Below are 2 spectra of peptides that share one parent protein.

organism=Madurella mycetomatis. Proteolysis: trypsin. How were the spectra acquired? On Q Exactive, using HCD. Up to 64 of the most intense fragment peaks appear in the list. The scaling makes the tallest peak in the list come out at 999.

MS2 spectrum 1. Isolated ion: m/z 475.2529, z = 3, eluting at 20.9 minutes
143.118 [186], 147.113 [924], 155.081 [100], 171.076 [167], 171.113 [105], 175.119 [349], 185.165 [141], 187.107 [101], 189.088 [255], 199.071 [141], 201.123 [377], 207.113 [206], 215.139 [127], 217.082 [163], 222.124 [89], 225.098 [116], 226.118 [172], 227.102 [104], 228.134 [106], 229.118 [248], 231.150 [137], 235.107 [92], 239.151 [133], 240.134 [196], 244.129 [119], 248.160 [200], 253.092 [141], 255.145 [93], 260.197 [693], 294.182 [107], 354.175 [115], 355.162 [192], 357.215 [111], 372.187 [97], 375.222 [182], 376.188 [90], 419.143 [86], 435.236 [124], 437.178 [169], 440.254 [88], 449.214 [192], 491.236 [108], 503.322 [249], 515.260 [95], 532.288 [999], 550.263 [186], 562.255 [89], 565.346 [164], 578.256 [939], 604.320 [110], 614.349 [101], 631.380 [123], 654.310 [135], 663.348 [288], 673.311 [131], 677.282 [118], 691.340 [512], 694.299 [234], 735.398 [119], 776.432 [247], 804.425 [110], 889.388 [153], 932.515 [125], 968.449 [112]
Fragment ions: 147.113 (y1) | 260.197 (y2) | 357.215 (y3-H2O) | 372.187 (internal QKD) | 375.222 (y3) | 419.143 (internal SESD) | 503.322 (y4) | 562.255 (b5-NH3) | 614.349 (y5-NH3) | 631.380 (y5) | 677.282 (b6-NH3) | 694.299 (b6) | 932.515 (y8)
Possible identities:
* KFSESDVQKDIK (prob. 0.99)

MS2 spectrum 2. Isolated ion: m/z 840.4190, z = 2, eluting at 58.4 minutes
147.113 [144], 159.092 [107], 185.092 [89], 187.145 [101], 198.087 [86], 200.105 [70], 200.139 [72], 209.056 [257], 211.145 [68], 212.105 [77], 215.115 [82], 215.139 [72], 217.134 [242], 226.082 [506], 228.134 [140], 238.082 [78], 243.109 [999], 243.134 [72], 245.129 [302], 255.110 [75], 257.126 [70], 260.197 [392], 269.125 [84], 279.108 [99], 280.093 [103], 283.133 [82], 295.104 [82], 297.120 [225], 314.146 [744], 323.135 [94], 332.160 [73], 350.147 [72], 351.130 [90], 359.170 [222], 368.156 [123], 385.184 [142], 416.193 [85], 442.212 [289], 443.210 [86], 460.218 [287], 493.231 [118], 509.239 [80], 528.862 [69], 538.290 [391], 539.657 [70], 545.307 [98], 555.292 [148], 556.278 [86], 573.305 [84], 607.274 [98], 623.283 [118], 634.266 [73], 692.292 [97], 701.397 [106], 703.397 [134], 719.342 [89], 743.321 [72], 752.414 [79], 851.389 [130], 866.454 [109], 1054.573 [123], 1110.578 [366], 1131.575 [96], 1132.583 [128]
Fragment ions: 147.113 (y1) | 187.145 (internal TI-CO) | 200.105 (internal QA) | 212.105 (internal NP) | 215.115 (a2) | 215.139 (internal TI) | 217.134 (internal PF-CO) | 226.082 (b2-NH3) | 243.109 (b2) | 245.129 (internal PF) | 257.126 (internal AAN) | 260.197 (y2) | 297.120 (b3-NH3) | 314.146 (b3) | 359.170 (internal NPF) | 368.156 (b4-NH3) | 385.184 (b4) | 460.218 (internal PFNT) | 493.231 (internal TIYD) | 538.290 (y4) | 573.305 (internal PFNTI) | 752.414 (y6) | 866.454 (y7) | 1110.578 (y9)
Possible identities:
* NQAAANPFNTIYDIK (prob. 0.99)

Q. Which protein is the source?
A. Endoplasmic reticulum chaperone BiP (MMYC01_200047, A0A150ASS0).

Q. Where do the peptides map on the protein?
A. NQAAANPFNTIYDIK (92-106), KFSESDVQKDIK (112-123).

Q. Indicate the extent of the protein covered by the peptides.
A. A total of 27 of 663 residues (4%).